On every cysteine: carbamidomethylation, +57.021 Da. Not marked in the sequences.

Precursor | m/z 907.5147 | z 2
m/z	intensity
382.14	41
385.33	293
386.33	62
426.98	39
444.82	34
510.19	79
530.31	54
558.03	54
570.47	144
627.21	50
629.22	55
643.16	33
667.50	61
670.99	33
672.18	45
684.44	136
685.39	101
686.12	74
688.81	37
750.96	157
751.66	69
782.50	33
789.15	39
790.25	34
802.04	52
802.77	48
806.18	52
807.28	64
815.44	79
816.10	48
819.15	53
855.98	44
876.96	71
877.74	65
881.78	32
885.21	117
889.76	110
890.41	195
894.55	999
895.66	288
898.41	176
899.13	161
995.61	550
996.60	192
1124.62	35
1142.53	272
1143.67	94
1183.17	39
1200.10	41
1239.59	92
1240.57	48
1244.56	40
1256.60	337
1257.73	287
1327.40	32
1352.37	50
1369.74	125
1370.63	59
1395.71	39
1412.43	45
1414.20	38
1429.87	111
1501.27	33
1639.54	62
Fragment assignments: y3 = 385.33 | y3 iso1 = 386.33 | a5 = 530.31 | y5 = 570.47 | y6-17 = 667.50 | b6 = 672.18 | y6 = 684.44 | y13^2 = 750.96 | y14^2 = 815.44 | y8 = 894.55 | y8 iso1 = 895.66 | precursor-18^2 = 898.41 | y9 = 995.61 | y9 iso1 = 996.60 | y10-18 = 1124.62 | y10 = 1142.53 | y10 iso1 = 1143.67 | y11-17 = 1239.59 | y11-17 iso1 = 1240.57 | b11 = 1244.56 | y11 = 1256.60 | y11 iso1 = 1257.73 | y12 = 1369.74 | y12 iso1 = 1370.63 | b13 = 1429.87
Peptide call: ALEMLNFTPINGKPIR
Match probability: 0.99
Elemental formula: C82H136N22O22S; Precursor mass error: +12.6 ppm; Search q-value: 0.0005

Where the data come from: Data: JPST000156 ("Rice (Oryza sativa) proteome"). The sample was sourced from Oryza sativa. The sample: material: undifferentiated cultured cells; extract: tryptic digest; fraction: IEF fraction 5. The protease used was trypsin. The mass spectrometer was LTQ Orbitrap. Low-resolution MS/MS; allow 0.5 m/z on fragment masses.